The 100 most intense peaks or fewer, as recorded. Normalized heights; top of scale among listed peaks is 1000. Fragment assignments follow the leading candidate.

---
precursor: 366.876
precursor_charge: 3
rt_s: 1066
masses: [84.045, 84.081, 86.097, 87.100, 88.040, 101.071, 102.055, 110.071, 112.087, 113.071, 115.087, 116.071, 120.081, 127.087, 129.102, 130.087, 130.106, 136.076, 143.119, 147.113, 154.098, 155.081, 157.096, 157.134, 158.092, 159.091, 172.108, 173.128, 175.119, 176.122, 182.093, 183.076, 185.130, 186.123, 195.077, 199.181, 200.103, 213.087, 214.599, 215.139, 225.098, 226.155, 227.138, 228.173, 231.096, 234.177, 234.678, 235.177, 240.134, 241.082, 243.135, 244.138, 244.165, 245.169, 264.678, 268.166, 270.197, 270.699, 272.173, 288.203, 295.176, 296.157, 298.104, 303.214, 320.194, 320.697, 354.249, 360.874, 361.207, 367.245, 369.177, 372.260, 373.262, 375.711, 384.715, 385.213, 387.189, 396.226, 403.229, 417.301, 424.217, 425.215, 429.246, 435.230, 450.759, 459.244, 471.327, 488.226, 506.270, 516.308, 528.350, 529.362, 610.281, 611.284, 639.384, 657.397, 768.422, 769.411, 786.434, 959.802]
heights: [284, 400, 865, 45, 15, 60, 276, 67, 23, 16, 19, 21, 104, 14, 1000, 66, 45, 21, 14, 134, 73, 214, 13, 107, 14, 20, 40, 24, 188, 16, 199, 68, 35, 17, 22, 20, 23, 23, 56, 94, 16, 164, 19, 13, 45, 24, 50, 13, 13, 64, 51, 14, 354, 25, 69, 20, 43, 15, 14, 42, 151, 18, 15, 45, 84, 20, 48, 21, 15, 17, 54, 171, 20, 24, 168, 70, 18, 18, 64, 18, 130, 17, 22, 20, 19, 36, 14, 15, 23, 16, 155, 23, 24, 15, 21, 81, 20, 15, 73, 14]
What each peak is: {"147.113": "y1", "244.165": "y2", "372.260": "y3", "471.327": "y4", "528.350": "y5", "264.678": "y5 2+", "657.397": "y6", "786.434": "y7", "200.103": "b2", "129.102": "y1-H2O", "130.087": "y1-NH3", "226.155": "y2-H2O", "227.138": "y2-NH3", "354.249": "y3-H2O", "639.384": "y6-H2O", "320.194": "y6-H2O 2+", "768.422": "y7-H2O", "769.411": "y7-NH3", "384.715": "y7-H2O 2+", "182.093": "b2-H2O", "183.076": "b2-NH3", "295.176": "b3-H2O", "296.157": "b3-NH3", "424.217": "b4-H2O", "610.281": "b6-H2O", "101.071": "a1", "172.108": "a2", "360.874": "precursor-H2O 3+", "157.096": "internal GV", "157.134": "internal AI-CO", "185.130": "internal AI", "215.139": "internal IE-CO", "243.135": "internal IE", "84.045": "imm E-H2O", "84.081": "imm K-NH3", "86.097": "imm L/I", "102.055": "imm E", "87.100": "imm L/I isotope", "130.106": "y1-H2O isotope", "244.138": "internal IE isotope", "245.169": "y2 isotope", "320.697": "y6-H2O 2+ isotope", "361.207": "precursor-H2O 3+ isotope", "373.262": "y3 isotope", "385.213": "y7-H2O 2+ isotope", "611.284": "b6-H2O isotope"}
Top hit: QAIEEGVKPK
Confidence: confident, 99%
Elemental formula: C48H83N13O16; Calculated mass: 1097.6081 Da; Explained intensity: 76%; Cleavages seen: 8 of 9; Taxon: Dreissena polymorpha; Precursor neutral mass: 1097.606 Da

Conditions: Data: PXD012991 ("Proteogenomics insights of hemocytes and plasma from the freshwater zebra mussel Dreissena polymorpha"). Organism of origin: Dreissena polymorpha. The proteins had been digested by trypsin. The measurements were made on Q Exactive.